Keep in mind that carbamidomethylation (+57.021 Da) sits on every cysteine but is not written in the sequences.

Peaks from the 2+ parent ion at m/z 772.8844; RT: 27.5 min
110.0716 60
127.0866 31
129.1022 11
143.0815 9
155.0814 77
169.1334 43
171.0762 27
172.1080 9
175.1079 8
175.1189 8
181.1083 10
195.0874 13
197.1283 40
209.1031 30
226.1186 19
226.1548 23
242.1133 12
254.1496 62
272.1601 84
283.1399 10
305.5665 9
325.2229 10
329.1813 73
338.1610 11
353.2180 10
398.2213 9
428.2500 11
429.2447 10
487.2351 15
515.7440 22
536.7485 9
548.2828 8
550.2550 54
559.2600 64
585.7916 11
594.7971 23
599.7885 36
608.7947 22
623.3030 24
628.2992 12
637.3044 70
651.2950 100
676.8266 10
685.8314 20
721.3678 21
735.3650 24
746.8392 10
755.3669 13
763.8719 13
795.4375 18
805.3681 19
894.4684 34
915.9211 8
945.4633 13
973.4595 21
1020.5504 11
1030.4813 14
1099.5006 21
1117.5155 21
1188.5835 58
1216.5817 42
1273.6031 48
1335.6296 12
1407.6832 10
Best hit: HGNRGEPGPAGSVGPVG - 99%
Mods: none
Formula: C64H101N23O22
Monoisotopic mass: 1543.7492 Da
Error: +3.3 ppm
Explained intensity: 79%
Bonds covered: 10 of 16
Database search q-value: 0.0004
Protein match: Collagen alpha-2(I) chain (Col1a2, Q01149)
Residues: 981-997
Protein's organism: Mus musculus
Neutral mass: 1543.754 Da
Residues the ladder does not order: H1-G2, N3-E6, P7-G8, P9-A10
Fragment annotation: b6 at 651.2950; y3 at 272.1601; internal PG at 155.0814; y4 at 329.1813; b14(2+) at 637.3044; b12(2+) at 559.2600; y3-H2O at 254.1496; imm(H) at 110.0716; a13 at 1188.5835; b12-H2O(2+) at 550.2550; b14 at 1273.6031; internal PV-CO at 169.1334; b13 at 1216.5817; internal PV at 197.1283; b13-H2O(2+) at 599.7885; y11 at 894.4684; internal PG-CO at 127.0866; b16(2+) at 735.3650; a6 at 623.3030; b11(2+) at 515.7440; b13(2+) at 608.7947; b12 at 1117.5155; b12-H2O at 1099.5006; b10 at 973.4595; b15(2+) at 685.8314; b8 at 805.3681; internal GPA at 226.1186; b10(2+) at 487.2351; b11 at 1030.4813; p-H2O(2+) at 763.8719; b2 at 195.0874; a10 at 945.4633; b14-H2O(2+) at 628.2992; y5 at 428.2500; b15-H2O(2+) at 676.8266; internal GPAG at 283.1399; internal VGPV at 353.2180; y2 at 175.1079

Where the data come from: The sample was obtained from Mus musculus. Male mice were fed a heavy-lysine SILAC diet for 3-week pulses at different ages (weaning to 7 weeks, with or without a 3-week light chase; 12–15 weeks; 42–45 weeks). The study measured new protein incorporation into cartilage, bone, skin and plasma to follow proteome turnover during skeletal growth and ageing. Bone/cartilage: DTT/IAA, 4 M GuHCl, trypsin; plasma and cryomilled skin: urea/SDS extraction, methanol/chloroform precipitation, trypsin; C18 SPE. Nano-LC (50 cm EASY-Spray, 60 min gradient) on Orbitrap Fusion Lumos or Q Exactive HF. Conditions of this sample: treatment: pulsed SILAC heavy lysine diet. The proteins underwent trypsin digestion. Fragmented by HCD.